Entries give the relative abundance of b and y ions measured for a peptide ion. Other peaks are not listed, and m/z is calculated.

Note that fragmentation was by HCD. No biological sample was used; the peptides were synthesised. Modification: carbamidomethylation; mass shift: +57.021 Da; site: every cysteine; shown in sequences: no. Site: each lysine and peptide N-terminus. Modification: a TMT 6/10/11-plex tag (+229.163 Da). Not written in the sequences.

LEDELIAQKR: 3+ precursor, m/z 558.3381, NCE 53
1. 175.119|460 y1
2. 343.254|290 b1
3. 366.240|20 y4^2
4. 472.297|230 b2
5. 532.377|30 y2
6. 543.845|20 y7^2
7. 587.324|999 b3
8. 716.366|559 b4
9. 731.473|70 y4
10. 829.450|100 b5
11. 844.557|40 y5
12. 942.535|20 b6
13. 1086.683|20 y7

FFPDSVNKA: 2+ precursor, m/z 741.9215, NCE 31
1. 377.239|569 b1
2. 447.313|80 y2
3. 480.272|30 y7^2
4. 524.307|679 b2
5. 553.806|50 y8^2
6. 561.356|190 y3
7. 660.424|70 y4
8. 697.398|130 b8^2
9. 736.387|490 b4
10. 747.456|619 y5
11. 823.419|70 b5
12. 862.483|80 y6
13. 922.487|60 b6
14. 959.536|999 y7
15. 1036.530|60 b7
16. 1106.604|380 y8

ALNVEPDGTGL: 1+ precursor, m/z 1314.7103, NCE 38
1. 189.123|20 y2
2. 301.207|480 b1
3. 414.291|360 b2
4. 528.334|999 b3
5. 559.272|80 y6
6. 627.403|320 b4
7. 756.445|270 b5
8. 968.525|40 b7
9. 1025.547|10 b8

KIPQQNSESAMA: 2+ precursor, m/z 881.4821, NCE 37
1. 221.095|140 y2
2. 584.366|679 b6^2
3. 587.428|999 b1
4. 627.882|410 b7^2
5. 692.403|919 b8^2
6. 700.512|619 b2
7. 735.919|749 b9^2
8. 771.438|220 b10^2
9. 836.958|30 b11^2
10. 925.624|120 b4
11. 1053.682|60 b5
12. 1167.725|50 b6
13. 1383.800|20 b8
14. 1470.832|30 b9

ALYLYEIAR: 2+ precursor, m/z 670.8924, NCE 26
1. 175.119|559 y1
2. 246.156|50 y2
3. 301.207|400 b1
4. 359.240|519 y3
5. 414.291|290 b2
6. 577.355|220 b3
7. 651.346|110 y5
8. 690.439|350 b4
9. 764.430|150 y6
10. 853.502|280 b5
11. 927.493|380 y7
12. 982.545|999 b6
13. 1040.578|430 y8
14. 1095.629|270 b7
15. 1166.666|390 b8